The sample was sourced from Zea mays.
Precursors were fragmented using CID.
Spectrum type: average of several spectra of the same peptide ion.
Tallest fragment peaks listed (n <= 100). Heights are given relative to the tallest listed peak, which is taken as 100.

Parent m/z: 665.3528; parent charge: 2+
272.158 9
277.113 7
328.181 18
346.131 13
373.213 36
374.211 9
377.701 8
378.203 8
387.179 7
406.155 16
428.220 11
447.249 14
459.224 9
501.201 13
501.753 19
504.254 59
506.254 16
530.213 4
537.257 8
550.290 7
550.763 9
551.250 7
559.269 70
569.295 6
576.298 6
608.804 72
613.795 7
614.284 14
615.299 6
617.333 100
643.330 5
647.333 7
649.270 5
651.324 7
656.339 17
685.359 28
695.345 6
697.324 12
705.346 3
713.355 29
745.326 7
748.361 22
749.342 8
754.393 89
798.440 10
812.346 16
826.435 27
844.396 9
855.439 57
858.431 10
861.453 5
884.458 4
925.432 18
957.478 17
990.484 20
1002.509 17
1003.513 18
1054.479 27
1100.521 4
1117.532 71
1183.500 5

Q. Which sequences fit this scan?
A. LVN[Deamidated]FTHLMPTR (confidence 99%)

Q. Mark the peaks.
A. 328.18 (b3) | 373.21 (y3) | 374.21 (y3+i) | 377.70 (y6²⁺) | 428.22 (y7²⁺) | 501.20 (internal-N[Deamidated]FTH) | 501.75 (y8²⁺) | 504.25 (y4) | 550.76 (y9-NH3²⁺) | 559.27 (y9²⁺) | 576.30 (b5) | 608.80 (y10²⁺) | 617.33 (y5) | 656.34 (precursor-H2O²⁺) | 685.36 (a6) | 695.35 (b6-H2O) | 713.36 (b6) | 754.39 (y6) | 798.44 (a7) | 826.44 (b7) | 855.44 (y7) | 957.48 (b8) | 1002.51 (y8) | 1003.51 (y8+i) | 1100.52 (y9-NH3) | 1117.53 (y9)